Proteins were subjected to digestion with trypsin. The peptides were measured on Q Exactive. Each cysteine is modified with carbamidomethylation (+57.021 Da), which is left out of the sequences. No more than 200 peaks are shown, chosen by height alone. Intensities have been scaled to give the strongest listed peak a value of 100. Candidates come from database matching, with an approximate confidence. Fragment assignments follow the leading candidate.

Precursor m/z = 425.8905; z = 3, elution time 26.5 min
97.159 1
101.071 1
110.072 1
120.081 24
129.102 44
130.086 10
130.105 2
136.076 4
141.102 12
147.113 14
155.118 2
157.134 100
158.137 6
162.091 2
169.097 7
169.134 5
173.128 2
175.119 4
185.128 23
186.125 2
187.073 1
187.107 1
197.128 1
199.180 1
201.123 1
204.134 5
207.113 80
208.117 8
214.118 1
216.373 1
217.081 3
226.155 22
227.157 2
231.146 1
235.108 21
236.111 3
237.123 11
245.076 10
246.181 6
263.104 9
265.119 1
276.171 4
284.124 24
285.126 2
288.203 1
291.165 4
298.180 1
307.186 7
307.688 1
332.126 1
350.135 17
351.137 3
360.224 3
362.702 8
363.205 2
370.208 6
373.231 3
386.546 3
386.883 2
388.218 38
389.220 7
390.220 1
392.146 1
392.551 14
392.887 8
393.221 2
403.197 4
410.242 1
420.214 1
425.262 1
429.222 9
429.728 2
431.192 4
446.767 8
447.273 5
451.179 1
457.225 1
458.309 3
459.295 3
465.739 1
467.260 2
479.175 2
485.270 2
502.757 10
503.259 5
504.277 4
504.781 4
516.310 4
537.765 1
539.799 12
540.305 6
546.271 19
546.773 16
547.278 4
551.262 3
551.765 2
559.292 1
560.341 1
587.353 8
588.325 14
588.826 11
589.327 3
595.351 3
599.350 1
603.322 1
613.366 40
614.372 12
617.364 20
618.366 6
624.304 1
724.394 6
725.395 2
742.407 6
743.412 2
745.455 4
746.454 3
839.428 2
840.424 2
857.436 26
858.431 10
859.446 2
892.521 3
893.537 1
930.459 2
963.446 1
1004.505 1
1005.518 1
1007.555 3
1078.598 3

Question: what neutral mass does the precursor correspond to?
Computed: 1274.650 Da. Method: (m/z − 1.00728) × 3.

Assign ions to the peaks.
- 147.113: y1 +K
- 204.134: y2 +G
- 291.165: y3 +S
- 388.218: y4 +P
- 516.310: y5 +K
- 613.366: y6 +P
- 307.186: y6²⁺
- 742.407: y7 +E
- 857.436: y8 +D
- 429.222: y8²⁺
- 1004.505: y9 +F
- 502.757: y9²⁺
- 546.271: y10²⁺ +S
- 185.128: b2 +AL
- 129.102: y1-H2O
- 130.086: y1-NH3
- 186.125: y2-H2O
- 187.107: y2-NH3
- 370.208: y4-H2O
- 595.351: y6-H2O
- 298.180: y6-H2O²⁺
- 724.394: y7-H2O
- 362.702: y7-H2O²⁺
- 839.428: y8-H2O
- 157.134: a2
- 420.214: precursor-NH3³⁺
- 173.128: internal-LS-CO
- 201.123: internal-LS
- 207.113: internal-SF-CO
- 217.081: internal-DE-CO
- 226.155: internal-PK
- 235.108: internal-SF
- 245.076: internal-DE
- 263.104: internal-FD
- 332.126: internal-SFD-H2O
- 350.135: internal-SFD
- 392.146: internal-FDE
- 410.242: internal-PKPS
- 467.260: internal-PKPSG
- 479.175: internal-SFDE
- 120.081: F immonium
- 130.105: y1-H2O M+1
- 158.137: a2 M+1
- 208.117: internal-SF-CO M+1
- 227.157: internal-PK M+1
- 236.111: internal-SF M+1
- 307.688: y6²⁺ M+1
- 351.137: internal-SFD M+1
- 363.205: y7-H2O²⁺ M+1
- 389.220: y4 M+1
- 390.220: y4 M+2
- 503.259: y9²⁺ M+1
- 546.773: y10²⁺ M+1
- 547.278: y10²⁺ M+2
- 614.372: y6 M+1
- 725.395: y7-H2O M+1
- 743.412: y7 M+1
- 840.424: y8-H2O M+1

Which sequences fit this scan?
ALSFDEPKPSGK
Certainty: 99%
Probable co-eluting peptide: VPADFKGTVNVK, charge 3, m/z 425.57; its peaks: b2 197.128, y2 246.181, y3 360.224, y4 459.295, y5 560.341, y6 617.364, y7 745.455, y8 892.521, y9 1007.555